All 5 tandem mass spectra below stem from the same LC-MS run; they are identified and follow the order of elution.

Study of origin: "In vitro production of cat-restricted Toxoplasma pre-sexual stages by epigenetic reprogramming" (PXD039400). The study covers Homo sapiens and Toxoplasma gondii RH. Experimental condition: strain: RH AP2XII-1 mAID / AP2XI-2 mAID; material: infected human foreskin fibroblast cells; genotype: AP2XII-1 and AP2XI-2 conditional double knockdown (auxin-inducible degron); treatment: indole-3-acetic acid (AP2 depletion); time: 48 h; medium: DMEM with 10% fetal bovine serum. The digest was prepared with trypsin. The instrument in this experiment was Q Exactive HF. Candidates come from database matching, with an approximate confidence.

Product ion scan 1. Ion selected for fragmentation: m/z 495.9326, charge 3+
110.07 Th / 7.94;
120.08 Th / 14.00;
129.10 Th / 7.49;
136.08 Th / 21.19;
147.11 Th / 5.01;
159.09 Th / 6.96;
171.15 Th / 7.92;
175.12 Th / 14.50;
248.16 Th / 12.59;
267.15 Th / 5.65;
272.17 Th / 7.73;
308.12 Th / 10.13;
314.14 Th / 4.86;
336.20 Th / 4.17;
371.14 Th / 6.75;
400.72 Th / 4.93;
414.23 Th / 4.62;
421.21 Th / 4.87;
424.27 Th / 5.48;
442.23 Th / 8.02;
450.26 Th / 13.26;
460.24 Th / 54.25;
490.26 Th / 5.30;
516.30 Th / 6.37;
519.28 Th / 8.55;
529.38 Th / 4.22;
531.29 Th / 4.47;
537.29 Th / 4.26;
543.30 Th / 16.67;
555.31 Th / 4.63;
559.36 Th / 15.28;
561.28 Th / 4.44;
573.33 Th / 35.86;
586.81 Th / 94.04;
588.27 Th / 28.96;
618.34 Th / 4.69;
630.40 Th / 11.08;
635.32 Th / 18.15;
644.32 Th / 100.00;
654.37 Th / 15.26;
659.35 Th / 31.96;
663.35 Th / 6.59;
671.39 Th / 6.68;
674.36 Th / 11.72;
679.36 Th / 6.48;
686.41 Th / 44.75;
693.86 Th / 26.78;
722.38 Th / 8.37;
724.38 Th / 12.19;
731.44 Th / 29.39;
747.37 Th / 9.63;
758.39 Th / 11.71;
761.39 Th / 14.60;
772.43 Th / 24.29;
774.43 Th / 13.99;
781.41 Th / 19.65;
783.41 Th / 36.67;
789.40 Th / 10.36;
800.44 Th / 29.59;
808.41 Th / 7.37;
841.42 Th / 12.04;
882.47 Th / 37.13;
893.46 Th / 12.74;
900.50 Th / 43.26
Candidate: VVDSWVESGVRPR [almost certain, 99%]
Modifications: none; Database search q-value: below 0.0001; From protein: Autophagocytosis associated protein, putative (BN1205_061200, B9Q737); Position in protein: 347-359
Fragment assignments:
110.07 Th / 7.94 = unknown;
120.08 Th / 14.00 = unknown;
129.10 Th / 7.49 = unknown;
136.08 Th / 21.19 = unknown;
147.11 Th / 5.01 = unknown;
159.09 Th / 6.96 = W immonium;
171.15 Th / 7.92 = a2+;
175.12 Th / 14.50 = y1+;
248.16 Th / 12.59 = unknown;
267.15 Th / 5.65 = unknown;
272.17 Th / 7.73 = y2+;
308.12 Th / 10.13 = unknown;
314.14 Th / 4.86 = unknown;
336.20 Th / 4.17 = y6++;
371.14 Th / 6.75 = unknown;
400.72 Th / 4.93 = y7++;
414.23 Th / 4.62 = unknown;
421.21 Th / 4.87 = unknown;
424.27 Th / 5.48 = unknown;
442.23 Th / 8.02 = unknown;
450.26 Th / 13.26 = y8++;
460.24 Th / 54.25 = unknown;
490.26 Th / 5.30 = precursor-NH3+++;
516.30 Th / 6.37 = unknown;
519.28 Th / 8.55 = unknown;
529.38 Th / 4.22 = unknown;
531.29 Th / 4.47 = unknown;
537.29 Th / 4.26 = unknown;
543.30 Th / 16.67 = y9++;
555.31 Th / 4.63 = unknown;
559.36 Th / 15.28 = unknown;
561.28 Th / 4.44 = unknown;
573.33 Th / 35.86 = unknown;
586.81 Th / 94.04 = y10++;
588.27 Th / 28.96 = unknown;
618.34 Th / 4.69 = unknown;
630.40 Th / 11.08 = unknown;
635.32 Th / 18.15 = y11-H2O++;
644.32 Th / 100.00 = y11++;
654.37 Th / 15.26 = y6-NH3+;
659.35 Th / 31.96 = unknown;
663.35 Th / 6.59 = unknown;
671.39 Th / 6.68 = y6+;
674.36 Th / 11.72 = unknown;
679.36 Th / 6.48 = unknown;
686.41 Th / 44.75 = unknown;
693.86 Th / 26.78 = y12++;
722.38 Th / 8.37 = unknown;
724.38 Th / 12.19 = unknown;
731.44 Th / 29.39 = unknown;
747.37 Th / 9.63 = unknown;
758.39 Th / 11.71 = unknown;
761.39 Th / 14.60 = unknown;
772.43 Th / 24.29 = unknown;
774.43 Th / 13.99 = unknown;
781.41 Th / 19.65 = unknown;
783.41 Th / 36.67 = y7-NH3+;
789.40 Th / 10.36 = unknown;
800.44 Th / 29.59 = y7+;
808.41 Th / 7.37 = unknown;
841.42 Th / 12.04 = unknown;
882.47 Th / 37.13 = y8-NH3+;
893.46 Th / 12.74 = unknown;
900.50 Th / 43.26 = unknown

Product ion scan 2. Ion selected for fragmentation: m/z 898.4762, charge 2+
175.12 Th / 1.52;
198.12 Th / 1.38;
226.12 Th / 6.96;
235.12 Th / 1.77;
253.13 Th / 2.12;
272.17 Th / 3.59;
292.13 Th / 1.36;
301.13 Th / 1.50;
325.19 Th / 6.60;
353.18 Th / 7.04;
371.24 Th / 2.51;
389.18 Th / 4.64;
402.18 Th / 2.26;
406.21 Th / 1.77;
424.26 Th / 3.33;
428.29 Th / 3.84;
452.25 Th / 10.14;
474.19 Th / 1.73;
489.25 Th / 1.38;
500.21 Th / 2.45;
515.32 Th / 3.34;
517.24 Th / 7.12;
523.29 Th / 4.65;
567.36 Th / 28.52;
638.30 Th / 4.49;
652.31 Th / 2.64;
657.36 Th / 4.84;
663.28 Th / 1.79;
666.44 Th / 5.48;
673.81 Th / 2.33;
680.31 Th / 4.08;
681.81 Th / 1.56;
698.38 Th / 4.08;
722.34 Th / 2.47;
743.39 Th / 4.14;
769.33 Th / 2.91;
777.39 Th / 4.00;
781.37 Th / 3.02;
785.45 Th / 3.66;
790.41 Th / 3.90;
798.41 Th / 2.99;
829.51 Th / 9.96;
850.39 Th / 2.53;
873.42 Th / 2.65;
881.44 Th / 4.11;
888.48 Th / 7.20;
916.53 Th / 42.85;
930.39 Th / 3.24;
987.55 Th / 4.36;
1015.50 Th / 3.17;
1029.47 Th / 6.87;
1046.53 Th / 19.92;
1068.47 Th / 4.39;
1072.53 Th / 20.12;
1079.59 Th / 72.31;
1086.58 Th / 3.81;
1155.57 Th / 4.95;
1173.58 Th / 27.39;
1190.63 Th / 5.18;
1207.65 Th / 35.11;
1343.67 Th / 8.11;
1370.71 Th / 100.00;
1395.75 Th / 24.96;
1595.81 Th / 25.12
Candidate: TVPQYQYSYVPVVPR [almost certain, 99%]
Modifications: none; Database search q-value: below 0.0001; From protein: Uncharacterized protein (BN1205_107540, B6KRA8); Position in protein: 279-293
Fragment assignments:
175.12 Th / 1.52 = y1+;
198.12 Th / 1.38 = PQ-CO internal;
226.12 Th / 6.96 = PQ internal;
235.12 Th / 1.77 = unknown;
253.13 Th / 2.12 = unknown;
272.17 Th / 3.59 = y2+;
292.13 Th / 1.36 = QY internal;
301.13 Th / 1.50 = unknown;
325.19 Th / 6.60 = VPQ internal;
353.18 Th / 7.04 = unknown;
371.24 Th / 2.51 = y3+;
389.18 Th / 4.64 = PQY internal;
402.18 Th / 2.26 = unknown;
406.21 Th / 1.77 = unknown;
424.26 Th / 3.33 = unknown;
428.29 Th / 3.84 = unknown;
452.25 Th / 10.14 = unknown;
474.19 Th / 1.73 = unknown;
489.25 Th / 1.38 = unknown;
500.21 Th / 2.45 = unknown;
515.32 Th / 3.34 = unknown;
517.24 Th / 7.12 = PQYQ internal;
523.29 Th / 4.65 = unknown;
567.36 Th / 28.52 = y5+;
638.30 Th / 4.49 = unknown;
652.31 Th / 2.64 = unknown;
657.36 Th / 4.84 = unknown;
663.28 Th / 1.79 = unknown;
666.44 Th / 5.48 = y6+;
673.81 Th / 2.33 = unknown;
680.31 Th / 4.08 = PQYQY internal;
681.81 Th / 1.56 = unknown;
698.38 Th / 4.08 = unknown;
722.34 Th / 2.47 = unknown;
743.39 Th / 4.14 = unknown;
769.33 Th / 2.91 = unknown;
777.39 Th / 4.00 = unknown;
781.37 Th / 3.02 = unknown;
785.45 Th / 3.66 = unknown;
790.41 Th / 3.90 = unknown;
798.41 Th / 2.99 = y13++;
829.51 Th / 9.96 = y7+;
850.39 Th / 2.53 = unknown;
873.42 Th / 2.65 = unknown;
881.44 Th / 4.11 = unknown;
888.48 Th / 7.20 = unknown;
916.53 Th / 42.85 = y8+;
930.39 Th / 3.24 = unknown;
987.55 Th / 4.36 = unknown;
1015.50 Th / 3.17 = unknown;
1029.47 Th / 6.87 = unknown;
1046.53 Th / 19.92 = unknown;
1068.47 Th / 4.39 = unknown;
1072.53 Th / 20.12 = unknown;
1079.59 Th / 72.31 = y9+;
1086.58 Th / 3.81 = unknown;
1155.57 Th / 4.95 = unknown;
1173.58 Th / 27.39 = unknown;
1190.63 Th / 5.18 = y10-NH3+;
1207.65 Th / 35.11 = y10+;
1343.67 Th / 8.11 = unknown;
1370.71 Th / 100.00 = y11+;
1395.75 Th / 24.96 = unknown;
1595.81 Th / 25.12 = y13+

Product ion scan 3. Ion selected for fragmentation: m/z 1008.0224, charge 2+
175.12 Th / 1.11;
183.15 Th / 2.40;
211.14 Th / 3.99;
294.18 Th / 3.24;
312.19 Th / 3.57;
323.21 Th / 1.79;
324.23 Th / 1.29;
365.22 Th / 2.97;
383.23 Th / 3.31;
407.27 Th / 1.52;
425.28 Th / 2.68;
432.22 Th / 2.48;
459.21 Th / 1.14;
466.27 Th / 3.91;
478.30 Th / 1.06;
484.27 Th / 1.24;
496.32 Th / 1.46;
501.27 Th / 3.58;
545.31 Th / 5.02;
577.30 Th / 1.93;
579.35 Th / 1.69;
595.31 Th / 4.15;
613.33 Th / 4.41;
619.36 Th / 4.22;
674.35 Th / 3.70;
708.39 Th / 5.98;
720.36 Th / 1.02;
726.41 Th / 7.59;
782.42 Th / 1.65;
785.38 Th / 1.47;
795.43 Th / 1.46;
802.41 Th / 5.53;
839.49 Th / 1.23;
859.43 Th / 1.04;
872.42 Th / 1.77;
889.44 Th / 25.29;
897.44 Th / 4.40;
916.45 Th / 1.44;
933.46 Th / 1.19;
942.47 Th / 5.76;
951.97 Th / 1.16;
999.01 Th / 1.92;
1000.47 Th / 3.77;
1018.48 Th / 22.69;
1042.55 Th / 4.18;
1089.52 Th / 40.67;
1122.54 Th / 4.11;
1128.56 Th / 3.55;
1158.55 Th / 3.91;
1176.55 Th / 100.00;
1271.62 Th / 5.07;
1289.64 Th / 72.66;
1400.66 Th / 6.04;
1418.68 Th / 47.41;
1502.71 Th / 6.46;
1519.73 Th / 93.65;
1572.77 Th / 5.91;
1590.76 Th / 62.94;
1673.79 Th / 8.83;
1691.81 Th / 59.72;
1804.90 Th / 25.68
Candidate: IPLTATELSAESQEIQER [almost certain, 99%]
Modifications: none; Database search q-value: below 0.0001
Fragment assignments:
175.12 Th / 1.11 = y1+;
183.15 Th / 2.40 = a2+;
211.14 Th / 3.99 = b2+;
294.18 Th / 3.24 = PLT-H2O internal;
312.19 Th / 3.57 = PLT internal;
323.21 Th / 1.79 = unknown;
324.23 Th / 1.29 = b3+;
365.22 Th / 2.97 = unknown;
383.23 Th / 3.31 = PLTA internal;
407.27 Th / 1.52 = b4-H2O+;
425.28 Th / 2.68 = b4+;
432.22 Th / 2.48 = y3+;
459.21 Th / 1.14 = unknown;
466.27 Th / 3.91 = unknown;
478.30 Th / 1.06 = b5-H2O+;
484.27 Th / 1.24 = unknown;
496.32 Th / 1.46 = b5+;
501.27 Th / 3.58 = unknown;
545.31 Th / 5.02 = y4+;
577.30 Th / 1.93 = unknown;
579.35 Th / 1.69 = b6-H2O+;
595.31 Th / 4.15 = unknown;
613.33 Th / 4.41 = PLTATE internal;
619.36 Th / 4.22 = unknown;
674.35 Th / 3.70 = y5+;
708.39 Th / 5.98 = b7-H2O+;
720.36 Th / 1.02 = unknown;
726.41 Th / 7.59 = b7+;
782.42 Th / 1.65 = unknown;
785.38 Th / 1.47 = y6-NH3+;
795.43 Th / 1.46 = unknown;
802.41 Th / 5.53 = y6+;
839.49 Th / 1.23 = b8+;
859.43 Th / 1.04 = unknown;
872.42 Th / 1.77 = y7-NH3+;
889.44 Th / 25.29 = y7+;
897.44 Th / 4.40 = unknown;
916.45 Th / 1.44 = unknown;
933.46 Th / 1.19 = unknown;
942.47 Th / 5.76 = y17-H2O++;
951.97 Th / 1.16 = unknown;
999.01 Th / 1.92 = precursor-H2O++;
1000.47 Th / 3.77 = y8-H2O+;
1018.48 Th / 22.69 = y8+;
1042.55 Th / 4.18 = unknown;
1089.52 Th / 40.67 = y9+;
1122.54 Th / 4.11 = unknown;
1128.56 Th / 3.55 = unknown;
1158.55 Th / 3.91 = y10-H2O+;
1176.55 Th / 100.00 = y10+;
1271.62 Th / 5.07 = y11-H2O+;
1289.64 Th / 72.66 = y11+;
1400.66 Th / 6.04 = y12-H2O+;
1418.68 Th / 47.41 = y12+;
1502.71 Th / 6.46 = y13-NH3+;
1519.73 Th / 93.65 = y13+;
1572.77 Th / 5.91 = unknown;
1590.76 Th / 62.94 = y14+;
1673.79 Th / 8.83 = y15-H2O+;
1691.81 Th / 59.72 = y15+;
1804.90 Th / 25.68 = y16+

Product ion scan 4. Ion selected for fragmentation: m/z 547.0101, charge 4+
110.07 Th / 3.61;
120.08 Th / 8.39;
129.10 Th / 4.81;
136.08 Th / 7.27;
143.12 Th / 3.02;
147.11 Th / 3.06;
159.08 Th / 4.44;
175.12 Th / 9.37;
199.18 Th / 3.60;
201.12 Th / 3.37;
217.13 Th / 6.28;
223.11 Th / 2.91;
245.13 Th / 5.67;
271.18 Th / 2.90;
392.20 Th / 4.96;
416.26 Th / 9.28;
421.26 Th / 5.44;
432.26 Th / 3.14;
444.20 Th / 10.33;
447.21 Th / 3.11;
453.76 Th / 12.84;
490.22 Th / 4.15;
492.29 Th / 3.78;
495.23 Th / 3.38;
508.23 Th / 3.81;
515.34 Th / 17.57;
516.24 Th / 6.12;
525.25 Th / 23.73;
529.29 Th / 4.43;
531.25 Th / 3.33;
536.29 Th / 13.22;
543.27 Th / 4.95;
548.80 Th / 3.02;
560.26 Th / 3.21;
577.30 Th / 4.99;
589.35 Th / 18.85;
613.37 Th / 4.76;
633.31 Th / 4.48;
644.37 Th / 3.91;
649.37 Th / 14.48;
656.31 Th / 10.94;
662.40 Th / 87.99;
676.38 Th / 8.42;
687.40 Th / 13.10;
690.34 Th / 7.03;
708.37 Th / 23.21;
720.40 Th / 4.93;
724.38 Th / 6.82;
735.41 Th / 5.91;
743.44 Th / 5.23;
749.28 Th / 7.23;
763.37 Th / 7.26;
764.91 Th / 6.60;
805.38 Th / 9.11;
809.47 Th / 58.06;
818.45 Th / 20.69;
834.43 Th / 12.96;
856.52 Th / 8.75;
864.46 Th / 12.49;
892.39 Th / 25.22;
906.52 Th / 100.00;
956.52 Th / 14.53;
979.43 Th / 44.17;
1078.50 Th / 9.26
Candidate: GIISYTDEEVVSSDFVHC[+57.0215]K [highly likely, 90%]
Modifications: carbamidomethylation on C18; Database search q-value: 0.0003
Fragment assignments:
110.07 Th / 3.61 = H immonium;
120.08 Th / 8.39 = F immonium;
129.10 Th / 4.81 = y1-H2O+;
136.08 Th / 7.27 = Y immonium;
143.12 Th / 3.02 = a2+;
147.11 Th / 3.06 = y1+;
159.08 Th / 4.44 = unknown;
175.12 Th / 9.37 = unknown;
199.18 Th / 3.60 = unknown;
201.12 Th / 3.37 = unknown;
217.13 Th / 6.28 = unknown;
223.11 Th / 2.91 = unknown;
245.13 Th / 5.67 = unknown;
271.18 Th / 2.90 = unknown;
392.20 Th / 4.96 = unknown;
416.26 Th / 9.28 = unknown;
421.26 Th / 5.44 = unknown;
432.26 Th / 3.14 = unknown;
444.20 Th / 10.33 = y3+;
447.21 Th / 3.11 = unknown;
453.76 Th / 12.84 = unknown;
490.22 Th / 4.15 = y8++;
492.29 Th / 3.78 = unknown;
495.23 Th / 3.38 = unknown;
508.23 Th / 3.81 = unknown;
515.34 Th / 17.57 = unknown;
516.24 Th / 6.12 = unknown;
525.25 Th / 23.73 = unknown;
529.29 Th / 4.43 = unknown;
531.25 Th / 3.33 = y9-NH3++;
536.29 Th / 13.22 = unknown;
543.27 Th / 4.95 = y4+;
548.80 Th / 3.02 = unknown;
560.26 Th / 3.21 = unknown;
577.30 Th / 4.99 = unknown;
589.35 Th / 18.85 = unknown;
613.37 Th / 4.76 = unknown;
633.31 Th / 4.48 = unknown;
644.37 Th / 3.91 = unknown;
649.37 Th / 14.48 = unknown;
656.31 Th / 10.94 = unknown;
662.40 Th / 87.99 = unknown;
676.38 Th / 8.42 = unknown;
687.40 Th / 13.10 = unknown;
690.34 Th / 7.03 = y5+;
708.37 Th / 23.21 = unknown;
720.40 Th / 4.93 = unknown;
724.38 Th / 6.82 = unknown;
735.41 Th / 5.91 = unknown;
743.44 Th / 5.23 = unknown;
749.28 Th / 7.23 = unknown;
763.37 Th / 7.26 = unknown;
764.91 Th / 6.60 = unknown;
805.38 Th / 9.11 = y6+;
809.47 Th / 58.06 = unknown;
818.45 Th / 20.69 = unknown;
834.43 Th / 12.96 = unknown;
856.52 Th / 8.75 = unknown;
864.46 Th / 12.49 = unknown;
892.39 Th / 25.22 = y7+;
906.52 Th / 100.00 = unknown;
956.52 Th / 14.53 = unknown;
979.43 Th / 44.17 = y8+;
1078.50 Th / 9.26 = y9+

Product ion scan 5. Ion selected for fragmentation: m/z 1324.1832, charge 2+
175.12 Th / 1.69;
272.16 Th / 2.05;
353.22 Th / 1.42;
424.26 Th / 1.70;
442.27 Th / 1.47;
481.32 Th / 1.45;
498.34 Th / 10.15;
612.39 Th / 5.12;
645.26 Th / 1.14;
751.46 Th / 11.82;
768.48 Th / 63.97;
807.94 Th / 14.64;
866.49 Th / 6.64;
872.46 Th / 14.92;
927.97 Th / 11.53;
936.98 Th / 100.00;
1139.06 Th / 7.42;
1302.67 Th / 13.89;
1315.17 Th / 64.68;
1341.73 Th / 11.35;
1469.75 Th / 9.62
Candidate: GITVAFADEEQQFQTVDNRPLLR [highly likely, 90%]
Modifications: none; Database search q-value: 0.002; From protein: Eukaryotic translation initiation factor 3 subunit 7 (TGVEG_317720A, V5AWM3); Position in protein: 87-109
Fragment assignments:
175.12 Th / 1.69 = y1+;
272.16 Th / 2.05 = b3+;
353.22 Th / 1.42 = b4-H2O+;
424.26 Th / 1.70 = b5-H2O+;
442.27 Th / 1.47 = b5+;
481.32 Th / 1.45 = y4-NH3+;
498.34 Th / 10.15 = y4+;
612.39 Th / 5.12 = unknown;
645.26 Th / 1.14 = unknown;
751.46 Th / 11.82 = y6-NH3+;
768.48 Th / 63.97 = y6+;
807.94 Th / 14.64 = y13++;
866.49 Th / 6.64 = y7-NH3+;
872.46 Th / 14.92 = y14++;
927.97 Th / 11.53 = y15-H2O++;
936.98 Th / 100.00 = y15++;
1139.06 Th / 7.42 = y19++;
1302.67 Th / 13.89 = unknown;
1315.17 Th / 64.68 = precursor-H2O++;
1341.73 Th / 11.35 = y11-NH3+;
1469.75 Th / 9.62 = unknown